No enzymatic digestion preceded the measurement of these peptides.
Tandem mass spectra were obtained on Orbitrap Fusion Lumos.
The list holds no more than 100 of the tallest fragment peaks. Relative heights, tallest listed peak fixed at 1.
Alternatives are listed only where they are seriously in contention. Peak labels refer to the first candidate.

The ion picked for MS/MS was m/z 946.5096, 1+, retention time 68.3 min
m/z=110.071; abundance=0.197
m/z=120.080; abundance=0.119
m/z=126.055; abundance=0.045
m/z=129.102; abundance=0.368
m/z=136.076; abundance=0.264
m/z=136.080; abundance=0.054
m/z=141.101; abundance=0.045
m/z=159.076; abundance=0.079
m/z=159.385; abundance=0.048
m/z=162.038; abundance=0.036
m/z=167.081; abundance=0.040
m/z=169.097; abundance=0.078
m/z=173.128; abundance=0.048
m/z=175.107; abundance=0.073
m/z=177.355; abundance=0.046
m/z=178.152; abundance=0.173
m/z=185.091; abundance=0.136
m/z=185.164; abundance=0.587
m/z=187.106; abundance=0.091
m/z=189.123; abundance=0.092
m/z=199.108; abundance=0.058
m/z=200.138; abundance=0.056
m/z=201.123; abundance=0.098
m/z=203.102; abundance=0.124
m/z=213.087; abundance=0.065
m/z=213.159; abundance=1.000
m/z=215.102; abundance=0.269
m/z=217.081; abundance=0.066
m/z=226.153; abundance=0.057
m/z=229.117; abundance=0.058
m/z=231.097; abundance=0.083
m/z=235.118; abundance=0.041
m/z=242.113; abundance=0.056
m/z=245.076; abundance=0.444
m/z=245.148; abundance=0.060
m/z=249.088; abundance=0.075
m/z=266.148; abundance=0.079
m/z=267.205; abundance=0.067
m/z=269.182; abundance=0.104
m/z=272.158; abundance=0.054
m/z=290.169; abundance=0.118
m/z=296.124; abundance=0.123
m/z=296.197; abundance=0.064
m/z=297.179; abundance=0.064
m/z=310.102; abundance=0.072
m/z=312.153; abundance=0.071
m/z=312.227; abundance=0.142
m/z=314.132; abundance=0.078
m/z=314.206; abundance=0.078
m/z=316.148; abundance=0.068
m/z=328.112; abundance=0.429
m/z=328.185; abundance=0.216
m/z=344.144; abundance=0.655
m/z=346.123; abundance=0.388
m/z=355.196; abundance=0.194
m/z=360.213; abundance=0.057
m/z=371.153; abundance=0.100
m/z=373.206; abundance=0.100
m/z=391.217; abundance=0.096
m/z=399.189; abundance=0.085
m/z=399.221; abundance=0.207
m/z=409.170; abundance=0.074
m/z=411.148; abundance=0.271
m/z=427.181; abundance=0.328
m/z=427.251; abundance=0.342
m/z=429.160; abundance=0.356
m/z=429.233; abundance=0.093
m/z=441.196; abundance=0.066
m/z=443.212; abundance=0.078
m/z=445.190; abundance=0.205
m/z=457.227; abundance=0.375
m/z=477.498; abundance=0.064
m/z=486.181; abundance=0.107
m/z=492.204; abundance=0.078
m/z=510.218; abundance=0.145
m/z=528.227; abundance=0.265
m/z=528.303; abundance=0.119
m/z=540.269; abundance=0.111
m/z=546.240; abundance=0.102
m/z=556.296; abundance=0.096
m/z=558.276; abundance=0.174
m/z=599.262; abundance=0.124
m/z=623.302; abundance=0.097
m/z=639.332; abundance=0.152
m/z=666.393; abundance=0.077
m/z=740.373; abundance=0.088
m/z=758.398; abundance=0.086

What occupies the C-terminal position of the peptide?
Leucine or isoleucine (L/I).

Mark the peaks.
185.164 = a2, 189.123 = y2, 213.159 = b2, 272.158 = y3-H2O, 290.169 = y3, 328.185 = b3, 344.144 = DVE internal, 373.206 = y4-H2O, 391.217 = y4, 427.251 = b4, 445.190 = DVET internal, 457.227 = IDVE internal, 528.303 = a5, 556.296 = b5, 639.332 = b6-H2O, 740.373 = b7-H2O

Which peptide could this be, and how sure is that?
VIDVETTGL
ID confidence: almost certain, 99%

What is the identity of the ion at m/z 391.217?
Ion: y4. m/z: 391.217. Corresponds to the last 4 residues (TTGL), charge 1+.

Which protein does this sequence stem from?
Exonuclease domain-containing protein (DQP57_06815, A0A329M2F6, Mycobacterium colombiense), residues 86 to 94.